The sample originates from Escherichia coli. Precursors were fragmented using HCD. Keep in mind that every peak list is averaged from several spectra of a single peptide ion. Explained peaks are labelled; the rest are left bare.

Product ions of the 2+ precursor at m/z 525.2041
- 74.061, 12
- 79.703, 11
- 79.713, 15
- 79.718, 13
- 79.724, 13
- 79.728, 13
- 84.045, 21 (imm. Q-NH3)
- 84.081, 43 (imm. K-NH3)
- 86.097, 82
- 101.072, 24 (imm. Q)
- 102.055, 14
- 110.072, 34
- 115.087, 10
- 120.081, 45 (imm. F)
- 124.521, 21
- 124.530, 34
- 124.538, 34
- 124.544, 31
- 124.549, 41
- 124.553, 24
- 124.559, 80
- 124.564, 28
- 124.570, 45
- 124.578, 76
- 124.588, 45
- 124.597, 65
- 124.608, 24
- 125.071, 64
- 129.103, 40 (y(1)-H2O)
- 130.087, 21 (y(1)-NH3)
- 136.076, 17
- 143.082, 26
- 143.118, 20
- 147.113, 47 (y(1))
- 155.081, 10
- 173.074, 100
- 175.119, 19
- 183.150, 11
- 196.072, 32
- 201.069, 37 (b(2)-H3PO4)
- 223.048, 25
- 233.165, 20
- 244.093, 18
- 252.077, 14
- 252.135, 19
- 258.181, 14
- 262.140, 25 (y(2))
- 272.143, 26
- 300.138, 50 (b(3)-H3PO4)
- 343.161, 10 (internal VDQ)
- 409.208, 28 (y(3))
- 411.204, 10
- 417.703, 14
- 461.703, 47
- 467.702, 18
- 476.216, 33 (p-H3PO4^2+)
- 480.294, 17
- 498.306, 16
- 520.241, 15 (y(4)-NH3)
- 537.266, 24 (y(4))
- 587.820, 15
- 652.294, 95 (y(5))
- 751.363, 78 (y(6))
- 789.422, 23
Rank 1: S(ph)MVDQFDK
Certainty: 99%
Alternative assignments: none in contention
Elemental formula: C41H65N10O18PS
Bonds covered: 6 of 7
From protein: Molybdenum import ATP-binding protein ModC (modC, P09833)
Organism: Escherichia coli